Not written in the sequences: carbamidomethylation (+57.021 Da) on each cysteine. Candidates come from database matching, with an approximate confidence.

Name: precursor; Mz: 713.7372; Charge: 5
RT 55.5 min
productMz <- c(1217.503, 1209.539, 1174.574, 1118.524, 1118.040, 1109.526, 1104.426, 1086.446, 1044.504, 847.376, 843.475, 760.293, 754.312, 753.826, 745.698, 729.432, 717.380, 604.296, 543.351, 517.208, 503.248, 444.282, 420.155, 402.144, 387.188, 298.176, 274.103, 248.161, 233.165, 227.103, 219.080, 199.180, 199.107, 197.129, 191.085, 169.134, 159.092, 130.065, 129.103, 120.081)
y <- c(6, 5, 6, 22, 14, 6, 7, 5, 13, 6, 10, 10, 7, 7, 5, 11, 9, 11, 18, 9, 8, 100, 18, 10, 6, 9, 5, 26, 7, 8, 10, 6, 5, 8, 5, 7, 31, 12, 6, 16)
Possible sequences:
1) MSSNPEGGAGSELIFGGYDHSHFSGSLNWVPVTK: 0.90
PTMs: none | Formula: C158H230N42O51S | Mass error: +2.3 ppm | Backbone bonds with an ion: 14 of 33 | Neutral mass: 3563.650 Da | Order not fixed by the main ion series: M1-S2, S3-N4, E6-G8, A9-E12, G16-Y18, D19-L27, P31-V32, T33-K34
Assignments: 444.282 = y_4, 159.092 = W immonium, 248.161 = y_2, 420.155 = b_4, 543.351 = y_5, 120.081 = F immonium, 1118.040 = y_20++, 1044.504 = y_19++, 604.296 = y_16+++, 729.432 = y_6, 219.080 = b_2, 843.475 = y_7, 402.144 = b_4-H2O, 760.293 = b_8, 517.208 = b_5, 298.176 = PVT internal, 197.129 = VP internal, 227.103 = PE internal, 1104.426 = b_12, 169.134 = VP-CO internal, 387.188 = GSEL internal, 1174.574 = y_21++, 1217.503 = b_13, 129.103 = y_1-H2O, 1109.526 = y_20-NH3++, 745.698 = y_20+++, 274.103 = GSE internal, 199.107 = PE-CO internal, 191.085 = a_2

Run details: Organism: Homo sapiens. Peptides were fragmented with HCD.